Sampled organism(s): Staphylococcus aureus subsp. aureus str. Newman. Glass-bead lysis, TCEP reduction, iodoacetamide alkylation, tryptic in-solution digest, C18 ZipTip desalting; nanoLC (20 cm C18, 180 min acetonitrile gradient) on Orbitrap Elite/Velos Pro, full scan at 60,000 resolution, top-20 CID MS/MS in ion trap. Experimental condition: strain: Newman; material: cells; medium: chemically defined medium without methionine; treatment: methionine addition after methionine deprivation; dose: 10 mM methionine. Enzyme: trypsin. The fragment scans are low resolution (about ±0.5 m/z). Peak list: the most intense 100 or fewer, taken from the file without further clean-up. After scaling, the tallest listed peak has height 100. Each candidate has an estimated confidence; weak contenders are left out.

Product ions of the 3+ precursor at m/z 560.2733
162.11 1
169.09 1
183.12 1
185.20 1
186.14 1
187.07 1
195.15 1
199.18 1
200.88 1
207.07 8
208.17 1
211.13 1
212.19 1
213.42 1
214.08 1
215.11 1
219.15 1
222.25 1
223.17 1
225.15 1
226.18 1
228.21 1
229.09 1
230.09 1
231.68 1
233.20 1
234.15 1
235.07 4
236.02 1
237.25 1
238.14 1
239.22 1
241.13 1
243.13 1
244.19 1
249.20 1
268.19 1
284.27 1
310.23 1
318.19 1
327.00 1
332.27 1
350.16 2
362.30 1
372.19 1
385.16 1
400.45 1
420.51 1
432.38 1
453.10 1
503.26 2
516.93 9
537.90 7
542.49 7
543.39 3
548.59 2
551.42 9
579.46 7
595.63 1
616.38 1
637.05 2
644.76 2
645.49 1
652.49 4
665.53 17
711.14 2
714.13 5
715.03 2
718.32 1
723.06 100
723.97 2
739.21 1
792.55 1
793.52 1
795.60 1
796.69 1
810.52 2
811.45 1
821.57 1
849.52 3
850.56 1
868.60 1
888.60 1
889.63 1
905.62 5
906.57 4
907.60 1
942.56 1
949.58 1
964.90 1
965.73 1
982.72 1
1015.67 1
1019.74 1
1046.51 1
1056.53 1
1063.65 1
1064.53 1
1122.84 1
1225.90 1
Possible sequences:
1) SFDGDYK[Label:13C(6)15N(2)]QNINSFK[Label:13C(6)15N(2)] (confidence 99%)
Theoretical neutral mass: 1677.7969 Da | Error: +0.7 ppm | Explained intensity: 57% | Bonds covered: 4 of 13 | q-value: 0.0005 | Protein's organism: Staphylococcus aureus | Observed mass: 1677.798 Da | Order taken from the database: S1-F2, G4-D5, Y6-I10, N11-K14
Annotation:
| m/z | ion |
|---|---|
| 723.06 | y12++ |
| 665.53 | y11++ |
| 207.07 | a2 |
| 579.46 | y9++ |
| 235.07 | b2 |
| 503.26 | y4 |
| 350.16 | b3 |